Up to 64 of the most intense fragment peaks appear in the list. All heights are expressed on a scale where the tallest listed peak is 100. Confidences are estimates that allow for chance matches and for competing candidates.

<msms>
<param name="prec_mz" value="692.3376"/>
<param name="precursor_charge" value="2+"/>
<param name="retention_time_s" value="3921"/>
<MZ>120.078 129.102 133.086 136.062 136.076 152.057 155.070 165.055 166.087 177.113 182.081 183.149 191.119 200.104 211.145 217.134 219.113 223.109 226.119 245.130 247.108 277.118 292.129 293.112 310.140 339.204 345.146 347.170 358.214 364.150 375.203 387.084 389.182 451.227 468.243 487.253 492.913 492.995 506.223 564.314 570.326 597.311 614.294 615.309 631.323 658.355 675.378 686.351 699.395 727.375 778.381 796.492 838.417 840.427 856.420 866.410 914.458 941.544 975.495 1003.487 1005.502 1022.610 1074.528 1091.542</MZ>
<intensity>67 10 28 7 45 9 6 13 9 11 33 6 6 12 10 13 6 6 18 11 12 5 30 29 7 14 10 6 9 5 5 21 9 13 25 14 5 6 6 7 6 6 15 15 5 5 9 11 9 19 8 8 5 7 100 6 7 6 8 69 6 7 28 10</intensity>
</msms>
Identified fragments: 136.076 imm Y, 182.081 y1, 292.129 y2-H2O, 293.112 y2-NH3, 310.140 y2, 339.204 internal PQL, 347.170 internal FAQ, 364.150 y3-NH3, 389.182 b3, 451.227 internal PQPQ, 468.243 internal PQLE, 564.314 internal PQPQL, 614.294 b5, 727.375 b6, 838.417 b7-H2O, 856.420 b7, 975.495 a8, 1003.487 b8, 1074.528 b9
Candidates, best first:
1) YPQPQLEFAQY (0.99)
Modifications: none
Formula: C66H90N14O19
Calculated monoisotopic mass: 1382.6507 Da
Matched intensity: 50%
Bond coverage: 7 of 10
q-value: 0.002
Apparently also in the isolation window: FPLIEVNKVYY, charge 2, m/z 692.88; its peaks: 245.130 b2, 345.146 y2, 358.214 b3, 686.351 y5, 914.458 y7, 941.544 b8

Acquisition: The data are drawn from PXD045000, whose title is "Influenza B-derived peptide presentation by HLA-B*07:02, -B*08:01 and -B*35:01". The sample was obtained from Homo sapiens. Sample conditions: strain: C1R.B*35:01; material: B-lymphoblastoid cells; genotype: transfected with HLA-B*35:01; treatment: uninfected; extract: HLA class I peptides immunopurified with W6/32 antibody; fraction: pool 3. The experiment did not involve protease digestion of the sample. What were the spectra measured on? Q Exactive.